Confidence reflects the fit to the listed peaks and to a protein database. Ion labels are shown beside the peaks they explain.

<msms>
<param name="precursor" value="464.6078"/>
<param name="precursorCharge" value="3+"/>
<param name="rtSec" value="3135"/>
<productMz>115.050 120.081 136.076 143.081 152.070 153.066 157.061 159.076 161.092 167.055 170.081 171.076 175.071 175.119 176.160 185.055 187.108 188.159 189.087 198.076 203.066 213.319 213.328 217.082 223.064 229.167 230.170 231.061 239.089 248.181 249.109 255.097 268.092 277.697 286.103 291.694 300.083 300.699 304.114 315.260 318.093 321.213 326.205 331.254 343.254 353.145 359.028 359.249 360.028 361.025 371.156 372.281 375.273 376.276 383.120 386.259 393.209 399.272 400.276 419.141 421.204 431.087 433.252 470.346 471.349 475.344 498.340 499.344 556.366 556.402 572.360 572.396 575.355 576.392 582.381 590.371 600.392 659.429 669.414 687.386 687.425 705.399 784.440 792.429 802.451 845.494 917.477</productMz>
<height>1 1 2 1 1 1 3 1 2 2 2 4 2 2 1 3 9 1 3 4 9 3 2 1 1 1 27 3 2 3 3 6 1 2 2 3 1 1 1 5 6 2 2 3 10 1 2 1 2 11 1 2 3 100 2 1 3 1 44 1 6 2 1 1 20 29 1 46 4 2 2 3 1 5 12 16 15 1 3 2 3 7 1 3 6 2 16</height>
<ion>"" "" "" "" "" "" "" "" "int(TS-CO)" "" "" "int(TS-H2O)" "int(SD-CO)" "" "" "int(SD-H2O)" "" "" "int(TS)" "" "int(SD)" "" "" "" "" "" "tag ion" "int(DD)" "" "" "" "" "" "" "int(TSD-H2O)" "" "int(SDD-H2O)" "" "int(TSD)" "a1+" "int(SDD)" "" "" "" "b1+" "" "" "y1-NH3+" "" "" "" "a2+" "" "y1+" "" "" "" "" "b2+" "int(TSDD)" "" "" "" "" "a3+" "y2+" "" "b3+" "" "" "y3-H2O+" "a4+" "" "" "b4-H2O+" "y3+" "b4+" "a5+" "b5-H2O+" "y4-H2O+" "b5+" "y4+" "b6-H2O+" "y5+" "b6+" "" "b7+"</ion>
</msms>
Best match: [+229.1629]-LGVTSDDVK[+229.1629]
Probability correct: 99%
PTMs: a TMT 6/10/11-plex tag on the N-terminus and a TMT 6/10/11-plex tag on K9; Calculated mass: 1390.8073 Da; Mass error: -4.1 ppm; Cleavages seen: 8 of 8; Observed mass: 1390.802 Da

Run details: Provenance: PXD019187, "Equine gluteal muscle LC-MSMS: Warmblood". The biological material was derived from Equus caballus. Sample conditions: strain: Warmblood; material: gluteus medius muscle; mixed groups: myofibrillar myopathy and control horses in one TMT10 set; extract: RIPA buffer protein extract, tryptic peptides. Digestion of the proteins employed trypsin. Measured on Q Exactive HF.